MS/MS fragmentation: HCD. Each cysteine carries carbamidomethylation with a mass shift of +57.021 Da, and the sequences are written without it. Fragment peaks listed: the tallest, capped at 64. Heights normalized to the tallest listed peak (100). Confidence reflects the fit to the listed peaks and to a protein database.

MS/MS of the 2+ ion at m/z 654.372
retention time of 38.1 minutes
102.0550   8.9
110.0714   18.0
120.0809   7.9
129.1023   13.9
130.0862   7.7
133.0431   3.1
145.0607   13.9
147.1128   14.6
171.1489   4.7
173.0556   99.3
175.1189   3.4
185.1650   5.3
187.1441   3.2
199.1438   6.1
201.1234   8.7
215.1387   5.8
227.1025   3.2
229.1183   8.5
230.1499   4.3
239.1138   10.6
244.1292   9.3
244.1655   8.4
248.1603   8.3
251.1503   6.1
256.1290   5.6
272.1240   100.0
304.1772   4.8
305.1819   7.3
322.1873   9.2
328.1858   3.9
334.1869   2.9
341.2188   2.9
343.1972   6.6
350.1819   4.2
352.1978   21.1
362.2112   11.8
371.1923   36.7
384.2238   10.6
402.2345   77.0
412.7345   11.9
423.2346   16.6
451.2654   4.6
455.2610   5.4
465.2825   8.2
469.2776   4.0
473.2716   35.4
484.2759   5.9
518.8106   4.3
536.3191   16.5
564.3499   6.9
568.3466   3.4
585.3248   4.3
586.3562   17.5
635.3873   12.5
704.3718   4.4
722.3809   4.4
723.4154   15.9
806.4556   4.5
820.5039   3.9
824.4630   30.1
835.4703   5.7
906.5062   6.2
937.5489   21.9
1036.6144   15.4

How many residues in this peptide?
The peptide has 12 residues.

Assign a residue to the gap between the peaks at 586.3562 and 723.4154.
The step is 137.0592; histidine (H) has residue mass 137.0589 and matches it.

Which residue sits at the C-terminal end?
Lysine, K.

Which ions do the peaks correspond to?
y1 +K at 147.11 | y2 +T at 248.16 | y3 +G at 305.18 | y4 +P at 402.23 | y5 +A at 473.27 | y6 +L at 586.36 | y7 +H at 723.42 | y7²⁺ at 362.21 | y8 +T at 824.46 | y8²⁺ at 412.73 | y9 +I at 937.55 | y9²⁺ at 469.28 | y10 +V at 1036.61 | y10²⁺ at 518.81 | y11²⁺ +V at 568.35 | b1 +(+43.01)-E at 173.06 | b2 +V at 272.12 | b3 +V at 371.19 | b4 +I at 484.28 | b5 +T at 585.32 | b6 +H at 722.38 | b7 +L at 835.47 | b8 +A at 906.51 | y1-H2O at 129.10 | y1-NH3 at 130.09 | y2-H2O at 230.15 | y4-H2O at 384.22 | y5-H2O at 455.26 | y8-H2O at 806.46 | b6-H2O at 704.37 | a1 at 145.06 | a2 at 244.13 | a3 at 343.20 | int VV-CO at 171.15 | int IT-CO at 187.14 | int VV at 199.14 | int IT at 215.14 | int TH at 239.11 | int HL at 251.15 | int PGT at 256.13 | int HLA at 322.19 | int ITH-H2O at 334.19 | int ITH at 352.20 | int THLA at 423.23 | int VITH at 451.27 | int ITHL at 465.28 | imm E at 102.06 | imm H at 110.07

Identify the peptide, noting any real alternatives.
(+43.01)-EVVITHLAPGTK 99%

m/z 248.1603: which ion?
The ion y2 gives the peak at m/z 248.1603; it corresponds to the last 2 residues (TK), charge 1+.

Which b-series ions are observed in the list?
b1, b2, b3, b4, b5, b6, b7 and b8.